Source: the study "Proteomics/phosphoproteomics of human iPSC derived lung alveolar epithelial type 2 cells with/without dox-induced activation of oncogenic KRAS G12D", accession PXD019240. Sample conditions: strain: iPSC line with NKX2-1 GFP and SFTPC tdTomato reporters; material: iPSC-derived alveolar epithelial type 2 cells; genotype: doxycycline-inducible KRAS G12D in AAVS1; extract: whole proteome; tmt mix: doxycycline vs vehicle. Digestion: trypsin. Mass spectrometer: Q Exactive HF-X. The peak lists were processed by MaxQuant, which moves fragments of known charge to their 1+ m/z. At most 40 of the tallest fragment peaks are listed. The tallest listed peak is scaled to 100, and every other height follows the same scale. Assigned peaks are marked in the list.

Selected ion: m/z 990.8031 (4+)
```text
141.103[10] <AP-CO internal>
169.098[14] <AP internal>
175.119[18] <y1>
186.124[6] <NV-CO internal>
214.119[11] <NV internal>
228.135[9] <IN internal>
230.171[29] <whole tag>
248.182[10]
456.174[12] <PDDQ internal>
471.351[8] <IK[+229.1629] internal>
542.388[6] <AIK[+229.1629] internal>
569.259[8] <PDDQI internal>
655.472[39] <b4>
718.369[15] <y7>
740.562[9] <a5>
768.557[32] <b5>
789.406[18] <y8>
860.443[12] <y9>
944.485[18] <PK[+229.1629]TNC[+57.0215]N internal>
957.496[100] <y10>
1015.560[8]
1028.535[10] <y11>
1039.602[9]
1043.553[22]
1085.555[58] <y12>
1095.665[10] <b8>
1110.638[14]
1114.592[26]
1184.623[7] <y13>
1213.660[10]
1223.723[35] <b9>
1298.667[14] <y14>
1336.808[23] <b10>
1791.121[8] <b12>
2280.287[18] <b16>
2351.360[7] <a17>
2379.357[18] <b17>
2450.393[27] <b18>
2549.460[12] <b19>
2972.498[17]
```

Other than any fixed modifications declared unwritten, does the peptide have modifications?
Yes, namely a TMT 6/10/11-plex tag on K4, a TMT 6/10/11-plex tag on K12 and carbamidomethylation on C15.

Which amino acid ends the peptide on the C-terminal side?
R, that is, arginine.

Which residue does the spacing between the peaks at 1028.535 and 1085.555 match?
Delta = 57.020; match: glycine (G) (residue mass 57.021).

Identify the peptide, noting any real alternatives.
LAIK[+229.1629]LPDDQIPK[+229.1629]TNC[+57.0215]NVAVINVGAPAAGMNAAVR 98%

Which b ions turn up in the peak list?
b4, b5, b8, b9, b10, b12, b16, b17, b18 and b19.